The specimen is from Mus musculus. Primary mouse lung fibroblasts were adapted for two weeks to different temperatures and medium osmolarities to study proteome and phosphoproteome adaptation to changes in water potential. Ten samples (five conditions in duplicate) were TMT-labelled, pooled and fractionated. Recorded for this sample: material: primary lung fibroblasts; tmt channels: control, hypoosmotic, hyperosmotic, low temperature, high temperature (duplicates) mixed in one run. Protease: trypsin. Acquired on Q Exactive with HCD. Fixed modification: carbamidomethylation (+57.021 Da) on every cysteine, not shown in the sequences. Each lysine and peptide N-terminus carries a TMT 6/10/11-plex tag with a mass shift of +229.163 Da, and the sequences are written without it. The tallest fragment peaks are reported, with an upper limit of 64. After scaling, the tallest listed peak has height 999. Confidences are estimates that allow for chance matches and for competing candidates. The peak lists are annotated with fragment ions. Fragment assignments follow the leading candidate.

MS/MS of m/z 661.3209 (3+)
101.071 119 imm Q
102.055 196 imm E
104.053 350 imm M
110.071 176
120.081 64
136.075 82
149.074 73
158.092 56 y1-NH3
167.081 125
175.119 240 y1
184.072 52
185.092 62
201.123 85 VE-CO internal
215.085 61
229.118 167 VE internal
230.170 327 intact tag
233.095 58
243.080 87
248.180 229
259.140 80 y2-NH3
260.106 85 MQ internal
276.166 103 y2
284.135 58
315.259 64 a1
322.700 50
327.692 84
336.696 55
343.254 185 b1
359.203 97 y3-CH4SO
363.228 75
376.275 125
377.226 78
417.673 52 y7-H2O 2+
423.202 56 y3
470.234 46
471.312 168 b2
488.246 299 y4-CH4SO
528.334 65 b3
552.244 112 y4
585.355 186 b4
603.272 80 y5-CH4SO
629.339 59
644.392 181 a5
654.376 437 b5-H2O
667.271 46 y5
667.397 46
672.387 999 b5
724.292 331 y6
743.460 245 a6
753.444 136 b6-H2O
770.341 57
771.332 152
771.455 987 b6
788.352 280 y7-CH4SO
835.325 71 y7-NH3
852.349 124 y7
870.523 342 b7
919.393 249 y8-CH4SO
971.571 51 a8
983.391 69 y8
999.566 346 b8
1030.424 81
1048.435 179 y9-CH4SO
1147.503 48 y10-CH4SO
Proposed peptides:
1. IQGGSVVEMQGDEM[+15.9949]TR (prob. 99%)
Modified residues: oxidation on M14
Chemical formula: C77[13C]4H137N22[15N]O30S2
Theoretical neutral mass: 1980.9448 Da